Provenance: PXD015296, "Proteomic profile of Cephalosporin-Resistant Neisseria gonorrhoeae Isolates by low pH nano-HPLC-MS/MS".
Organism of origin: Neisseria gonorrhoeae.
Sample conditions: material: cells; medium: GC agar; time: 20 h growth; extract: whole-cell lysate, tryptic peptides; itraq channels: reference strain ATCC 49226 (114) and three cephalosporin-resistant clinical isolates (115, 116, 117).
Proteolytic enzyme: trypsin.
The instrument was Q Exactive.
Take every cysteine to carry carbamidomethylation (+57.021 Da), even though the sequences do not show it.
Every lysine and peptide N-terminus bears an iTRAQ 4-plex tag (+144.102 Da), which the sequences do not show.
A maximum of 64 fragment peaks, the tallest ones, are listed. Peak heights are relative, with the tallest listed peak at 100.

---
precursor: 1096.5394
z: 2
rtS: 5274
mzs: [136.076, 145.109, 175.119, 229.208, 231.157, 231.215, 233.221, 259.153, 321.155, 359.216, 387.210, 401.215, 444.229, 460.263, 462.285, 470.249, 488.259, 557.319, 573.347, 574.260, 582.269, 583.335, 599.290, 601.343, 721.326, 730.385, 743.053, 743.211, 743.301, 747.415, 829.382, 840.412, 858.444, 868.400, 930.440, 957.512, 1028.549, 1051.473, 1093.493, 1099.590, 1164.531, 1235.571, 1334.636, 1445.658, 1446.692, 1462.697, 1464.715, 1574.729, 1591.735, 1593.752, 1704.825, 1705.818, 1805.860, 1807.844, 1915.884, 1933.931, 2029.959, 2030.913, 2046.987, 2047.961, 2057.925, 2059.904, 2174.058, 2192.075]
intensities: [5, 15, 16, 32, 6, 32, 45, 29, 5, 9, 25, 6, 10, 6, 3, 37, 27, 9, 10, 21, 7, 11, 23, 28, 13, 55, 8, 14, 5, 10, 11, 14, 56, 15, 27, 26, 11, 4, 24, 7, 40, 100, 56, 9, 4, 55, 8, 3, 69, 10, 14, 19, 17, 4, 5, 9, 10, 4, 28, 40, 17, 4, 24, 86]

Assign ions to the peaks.
  175.119 y1
  599.290 y4
  829.382 y6
  1093.493 y8
  1164.531 y9
  1235.571 y10
  1334.636 y11
  1462.697 y12
  1591.735 y13
  1704.825 y14
  1805.860 y15
  1933.931 y16
  259.153 b1
  387.210 b2
  488.259 b3
  601.343 b4
  730.385 b5
  858.444 b6
  957.512 b7
  1028.549 b8
  1099.590 b9
  321.155 y2-NH3
  582.269 y4-NH3
  574.260 y9-NH3^2
  1445.658 y12-NH3
  470.249 b3-H2O
  583.335 b4-H2O
  231.157 a1
  359.216 a2
  460.263 a3
  573.347 a4
  2192.075 precursor
  136.076 imm Y
  145.109 cleaved tag
  1705.818 y14 13C

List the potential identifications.
1. NQTLEQVAAYTTENFYR - very high, 99%

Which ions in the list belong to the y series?
y1, y4, y6, y8, y9, y10, y11, y12, y13, y14, y15 and y16.

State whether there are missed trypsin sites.
It has none.

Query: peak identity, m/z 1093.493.
At m/z 1093.493 the ion is y8, which denotes the last 8 residues (YTTENFYR), charge 1+.

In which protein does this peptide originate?
DNAase (NGO_0349, Q5F9P4), residues 232 to 248.